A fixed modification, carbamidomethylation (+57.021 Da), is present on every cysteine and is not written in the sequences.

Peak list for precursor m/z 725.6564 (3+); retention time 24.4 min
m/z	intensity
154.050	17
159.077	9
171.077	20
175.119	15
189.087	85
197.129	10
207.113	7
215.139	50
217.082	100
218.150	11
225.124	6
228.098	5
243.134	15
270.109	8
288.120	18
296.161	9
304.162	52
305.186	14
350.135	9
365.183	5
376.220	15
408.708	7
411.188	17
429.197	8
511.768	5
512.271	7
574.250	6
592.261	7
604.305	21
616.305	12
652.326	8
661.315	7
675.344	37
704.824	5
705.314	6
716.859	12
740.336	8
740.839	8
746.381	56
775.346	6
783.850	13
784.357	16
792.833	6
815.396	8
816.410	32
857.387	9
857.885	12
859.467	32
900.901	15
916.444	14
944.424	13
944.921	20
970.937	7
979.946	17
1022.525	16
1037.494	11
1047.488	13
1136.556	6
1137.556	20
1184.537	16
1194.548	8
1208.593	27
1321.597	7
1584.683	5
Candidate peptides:
1. SEASSFSASHHMTYFEASAK, probability 0.99
Modifications: none
Molecular formula: C94H135N25O33S
Monoisotopic mass: 2173.9375 Da
Mass error: +4.5 ppm
Explained intensity: 44%
Bonds covered: 16 of 19
Source protein: Ras-related protein R-Ras (Rras, P10833)
Position in protein: 155-174
Protein's organism: Mus musculus
Observed mass: 2173.947 Da
Fragment annotation:
154.050	17	none
159.077	9	none
171.077	20	none
175.119	15	none
189.087	85	a2+
197.129	10	none
207.113	7	none
215.139	50	none
217.082	100	b2+
218.150	11	y2+
225.124	6	none
228.098	5	none
243.134	15	none
270.109	8	b3-H2O+
288.120	18	b3+
296.161	9	none
304.162	52	none
305.186	14	y3+
350.135	9	none
365.183	5	none
376.220	15	y4+
408.708	7	none
411.188	17	none
429.197	8	none
511.768	5	none
512.271	7	none
574.250	6	none
592.261	7	none
604.305	21	none
616.305	12	none
652.326	8	y6+
661.315	7	y11++
675.344	37	none
704.824	5	y12++
705.314	6	none
716.859	12	none
740.336	8	y13++
740.839	8	y13++ isotope
746.381	56	none
775.346	6	y14-NH3++
783.850	13	y14++
784.357	16	y14++ isotope
792.833	6	none
815.396	8	y7+
816.410	32	none
857.387	9	y15++
857.885	12	y15++ isotope
859.467	32	none
900.901	15	y16++
916.444	14	y8+
944.424	13	y17++
944.921	20	y17++ isotope
970.937	7	y18-H2O++
979.946	17	y18++
1022.525	16	none
1037.494	11	none
1047.488	13	y9+
1136.556	6	none
1137.556	20	none
1184.537	16	y10+
1194.548	8	none
1208.593	27	none
1321.597	7	y11+
1584.683	5	none

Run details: The origin of the sample is Mus musculus. Experimental condition: strain: GAN-KP gastric cancer cells; material: extracellular vesicles from conditioned medium. Protease: trypsin. Data acquired on Q Exactive.